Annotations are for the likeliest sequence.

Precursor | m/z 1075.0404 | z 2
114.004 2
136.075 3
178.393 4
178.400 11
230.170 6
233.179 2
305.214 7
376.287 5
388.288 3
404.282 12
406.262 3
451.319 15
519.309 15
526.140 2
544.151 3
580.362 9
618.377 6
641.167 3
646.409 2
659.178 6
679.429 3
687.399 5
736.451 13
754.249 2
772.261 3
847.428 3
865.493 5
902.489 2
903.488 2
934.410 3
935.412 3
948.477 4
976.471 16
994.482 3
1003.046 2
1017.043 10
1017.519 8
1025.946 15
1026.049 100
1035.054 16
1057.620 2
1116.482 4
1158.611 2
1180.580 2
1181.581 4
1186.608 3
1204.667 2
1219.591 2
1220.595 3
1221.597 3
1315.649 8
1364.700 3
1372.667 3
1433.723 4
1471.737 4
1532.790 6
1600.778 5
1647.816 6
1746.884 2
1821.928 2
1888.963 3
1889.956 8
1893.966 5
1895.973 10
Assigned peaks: 451.319 y1 +K(+304.21); 580.362 y2 +E; 679.429 y3 +V; 736.451 y4 +G; 865.493 y5 +E; 1204.667 y8 +EPL; 1364.700 y9 +C(+57.02); 404.282 b1 +(+304.21)-V; 519.309 b2 +D; 618.377 b3 +V; 1057.620 y7-H2O; 1433.723 y10-H3PO4; 1532.790 y11-H3PO4; 1647.816 y12-H3PO4; 687.399 b4-H3PO4; 847.428 b5-H3PO4; 976.471 b6-H3PO4; 1186.608 b8-H3PO4; 1315.649 b9-H3PO4; 1372.667 b10-H3PO4; 1471.737 b11-H3PO4; 1600.778 b12-H3PO4; 376.287 a1; 1026.049 precursor-H3PO4^2; 305.214 whole tag
Assignment: (+304.21)-VDVS(+79.97)C(+57.02)EPLEGVEK(+304.21)
Probability correct: 99%
PTMs: a TMTpro tag on the N-terminus, phosphorylation on S4, carbamidomethylation on C5 and a TMTpro tag on K13
Theoretical neutral mass: 2148.0671 Da
Mass error: -0.4 ppm
Explained intensity: 60%
Cleavages seen: 10 of 12
Observed mass: 2148.066 Da

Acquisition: In terms of species, the sample is from Homo sapiens. Sample details: extract: phosphopeptide enrichment (Fe-NTA). Peptides were produced with trypsin as the protease. Mass spectrometer: Orbitrap Fusion Lumos. Fragmentation method: HCD.